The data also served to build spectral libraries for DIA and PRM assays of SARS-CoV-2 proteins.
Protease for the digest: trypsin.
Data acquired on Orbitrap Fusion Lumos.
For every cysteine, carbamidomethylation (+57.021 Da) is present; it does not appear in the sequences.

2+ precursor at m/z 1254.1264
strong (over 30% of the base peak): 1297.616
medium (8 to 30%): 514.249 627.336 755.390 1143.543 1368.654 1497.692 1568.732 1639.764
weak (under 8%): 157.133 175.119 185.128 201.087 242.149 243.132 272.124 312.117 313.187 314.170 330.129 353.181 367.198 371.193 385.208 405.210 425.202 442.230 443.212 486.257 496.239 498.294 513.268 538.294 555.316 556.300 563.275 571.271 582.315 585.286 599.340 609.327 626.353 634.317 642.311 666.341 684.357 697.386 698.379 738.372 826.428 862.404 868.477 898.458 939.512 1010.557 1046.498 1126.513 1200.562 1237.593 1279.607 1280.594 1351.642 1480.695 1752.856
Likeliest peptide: ALEAELQLAAEAPGPPSPMASATER, probability 0.99
Monoisotopic mass: 2506.2374 Da
Mass error: +0.4 ppm
Explained intensity: 89%
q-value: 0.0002
Observed mass: 2506.238 Da
Peak identities: a2 157.13, y1 175.12, b2 185.13, int EA 201.09, int LQ 242.15, int LE 243.13, int AAE 272.12, int EAE-H2O 312.12, int QLA 313.19, b3 314.17, int EAE 330.13, int ELQ-H2O 353.18, b4-H2O 367.20, int ELQ 371.19, b4 385.21, y3 405.21, int AELQ 442.23, int LEAE 443.21, a5 486.26, b5-H2O 496.24, b5 514.25, y5 563.28, a6 599.34, b6-H2O 609.33, b6 627.34, y6 634.32, b7-NH3 738.37, b7 755.39, y8 862.40, b8 868.48, b9 939.51, b10 1010.56, y10 1046.50, y11-NH3 1126.51, y11 1143.54, y12 1200.56, y13-H2O 1279.61, y13-NH3 1280.59, y13 1297.62, y14-NH3 1351.64, y14 1368.65, y15 1497.69, y16 1568.73, y17 1639.76, y18 1752.86